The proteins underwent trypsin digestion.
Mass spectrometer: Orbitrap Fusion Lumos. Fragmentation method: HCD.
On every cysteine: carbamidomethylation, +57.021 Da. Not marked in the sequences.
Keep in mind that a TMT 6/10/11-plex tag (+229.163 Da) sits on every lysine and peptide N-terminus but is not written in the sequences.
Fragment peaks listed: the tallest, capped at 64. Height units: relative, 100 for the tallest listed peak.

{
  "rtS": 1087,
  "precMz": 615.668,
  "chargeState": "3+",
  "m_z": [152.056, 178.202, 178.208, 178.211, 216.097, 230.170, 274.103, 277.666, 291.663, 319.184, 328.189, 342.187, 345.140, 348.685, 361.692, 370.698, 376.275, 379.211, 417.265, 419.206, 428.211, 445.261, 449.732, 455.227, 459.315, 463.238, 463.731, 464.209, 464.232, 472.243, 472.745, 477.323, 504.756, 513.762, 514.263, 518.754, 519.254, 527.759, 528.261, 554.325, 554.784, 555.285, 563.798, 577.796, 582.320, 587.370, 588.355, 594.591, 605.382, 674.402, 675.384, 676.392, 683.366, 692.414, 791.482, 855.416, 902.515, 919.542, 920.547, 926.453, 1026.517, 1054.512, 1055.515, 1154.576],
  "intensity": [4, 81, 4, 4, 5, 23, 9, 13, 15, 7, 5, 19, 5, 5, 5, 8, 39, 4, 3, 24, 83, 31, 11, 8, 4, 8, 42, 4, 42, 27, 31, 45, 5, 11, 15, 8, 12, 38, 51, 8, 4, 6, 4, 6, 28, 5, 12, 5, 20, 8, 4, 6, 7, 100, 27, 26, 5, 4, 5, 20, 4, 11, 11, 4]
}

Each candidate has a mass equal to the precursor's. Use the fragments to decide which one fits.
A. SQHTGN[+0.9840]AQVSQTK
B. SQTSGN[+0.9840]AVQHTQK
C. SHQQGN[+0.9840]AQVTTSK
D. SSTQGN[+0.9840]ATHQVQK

Option A, SQHTGN[+0.9840]AQVSQTK.

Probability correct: 99%
Labelled peaks: 216.097: int. SQ; 230.170: tag ion; 274.103: int. TGN[+0.9840]; 291.663: b3^2; 342.187: b4^2; 345.140: int. TGN[+0.9840]A; 361.692: b5-H2O^2; 370.698: b5^2; 376.275: y1; 417.265: a2; 419.206: b6-H2O^2; 428.211: b6^2; 445.261: b2; 459.315: y2-H2O; 463.731: b7^2; 464.232: b7^2 M+1; 477.323: y2; 518.754: b8-H2O^2; 527.759: b8^2; 554.325: a3; 582.320: b3; 587.370: y3-H2O; 588.355: y3-NH3; 605.382: y3; 674.402: y4-H2O; 675.384: y4-NH3; 683.366: b4; 692.414: y4; 791.482: y5; 855.416: b6; 902.515: y6-NH3; 919.542: y6; 926.453: b7; 1026.517: a8; 1054.512: b8; 1055.515: b8 M+1